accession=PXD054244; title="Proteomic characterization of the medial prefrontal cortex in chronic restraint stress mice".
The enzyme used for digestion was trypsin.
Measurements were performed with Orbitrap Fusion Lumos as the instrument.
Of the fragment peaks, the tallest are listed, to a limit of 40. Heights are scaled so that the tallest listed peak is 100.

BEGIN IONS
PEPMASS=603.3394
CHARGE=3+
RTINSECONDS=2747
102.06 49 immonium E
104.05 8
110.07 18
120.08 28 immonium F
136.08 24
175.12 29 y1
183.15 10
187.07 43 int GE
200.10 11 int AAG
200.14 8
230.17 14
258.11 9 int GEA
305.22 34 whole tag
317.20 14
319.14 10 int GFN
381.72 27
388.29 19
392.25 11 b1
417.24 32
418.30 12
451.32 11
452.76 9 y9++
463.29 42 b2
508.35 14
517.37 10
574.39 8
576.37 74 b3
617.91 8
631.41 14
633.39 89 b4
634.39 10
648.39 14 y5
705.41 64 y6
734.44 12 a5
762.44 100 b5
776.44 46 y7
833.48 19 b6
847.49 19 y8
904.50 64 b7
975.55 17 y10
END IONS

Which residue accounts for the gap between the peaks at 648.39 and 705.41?
Subtraction gives 57.02, which matches the residue mass of glycine (G) (57.02).

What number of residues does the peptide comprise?
16 residues long.

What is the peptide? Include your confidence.
[TMTpro]-SALGEAAGAAGFNVLR
Confidence: 99%
Not ruled out: none

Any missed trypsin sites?
It has none.